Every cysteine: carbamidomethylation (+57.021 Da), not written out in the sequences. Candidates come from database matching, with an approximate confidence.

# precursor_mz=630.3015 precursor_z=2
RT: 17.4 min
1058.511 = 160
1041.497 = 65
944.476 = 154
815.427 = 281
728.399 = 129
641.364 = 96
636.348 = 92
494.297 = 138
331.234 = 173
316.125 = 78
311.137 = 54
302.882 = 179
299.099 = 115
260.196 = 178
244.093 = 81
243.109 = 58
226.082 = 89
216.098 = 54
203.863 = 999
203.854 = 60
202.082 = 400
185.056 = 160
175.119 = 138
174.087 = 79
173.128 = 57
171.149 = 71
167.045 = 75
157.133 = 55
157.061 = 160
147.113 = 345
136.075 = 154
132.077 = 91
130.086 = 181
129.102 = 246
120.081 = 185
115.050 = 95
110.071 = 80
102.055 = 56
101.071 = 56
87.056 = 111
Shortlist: {"SNNESSFYAIK": 0.99}
Mods: none | Formula: C55H82N14O20 | Monoisotopic mass: 1258.5830 Da | Precursor error: +4.3 ppm | Share of listed intensity explained: 62% | Backbone bonds with an ion: 9 of 10
Identified fragments: {"imm(N)": 87.056, "imm(E)": 102.055, "imm(F)": 120.081, "y1-H2O": 129.102, "y1-NH3": 130.086, "imm(Y)": 136.075, "y1": 147.113, "a2": 174.087, "b2-NH3": 185.056, "b2": 202.082, "internal NE-CO": 216.098, "internal NE-H2O": 226.082, "internal NE": 244.093, "y2": 260.196, "b3-NH3": 299.099, "internal FY": 311.137, "b3": 316.125, "y3": 331.234, "y4": 494.297, "y5": 641.364, "y6": 728.399, "y7": 815.427, "y8": 944.476, "y9-NH3": 1041.497, "y9": 1058.511}

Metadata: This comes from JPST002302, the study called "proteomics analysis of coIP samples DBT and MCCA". The sample was sourced from Mus musculus. Co-immunoprecipitation proteomics from mouse hearts to examine interaction partners of BCKDH complex component DBT and of MCCA in wild type versus mitolnc-deficient mice. Specific antibody pull-downs are compared with IgG control pull-downs, with three biological replicates per group, each analysed as several runs. The sample: treatment: IgG control pull-down. Digestion: trypsin. Tandem mass spectra were obtained on Q Exactive by means of HCD fragmentation.